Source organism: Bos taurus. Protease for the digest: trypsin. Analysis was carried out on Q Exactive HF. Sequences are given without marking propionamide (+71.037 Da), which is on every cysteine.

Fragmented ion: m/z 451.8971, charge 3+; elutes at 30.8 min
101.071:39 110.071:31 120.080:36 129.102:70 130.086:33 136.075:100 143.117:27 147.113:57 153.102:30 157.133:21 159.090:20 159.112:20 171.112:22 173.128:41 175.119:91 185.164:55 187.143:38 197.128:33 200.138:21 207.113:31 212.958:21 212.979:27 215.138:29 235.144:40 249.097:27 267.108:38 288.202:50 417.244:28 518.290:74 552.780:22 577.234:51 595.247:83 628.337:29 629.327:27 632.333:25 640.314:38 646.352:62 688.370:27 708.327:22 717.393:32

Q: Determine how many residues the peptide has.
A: 11 residues long.

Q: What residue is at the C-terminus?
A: R (arginine).

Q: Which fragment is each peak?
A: imm(Q) 101.071, imm(H) 110.071, y1 175.119, b2-H2O 249.097, b2 267.108, y2 288.202, y3 417.244, y4 518.290, b5-H2O 577.234, b5 595.247, y5-H2O 628.337, y5-NH3 629.327, y5 646.352, b6 708.327

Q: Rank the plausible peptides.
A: {"EHVNDLQTELR": "high, 99%"}

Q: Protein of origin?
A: Serine/threonine-protein kinase LMTK2 (LMTK2, A0A3Q1MLK5), residues 737 to 747.

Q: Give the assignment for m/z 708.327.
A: The peak at m/z 708.327 comes from b6, that is, the first 6 residues (EHVNDL), charge 1+.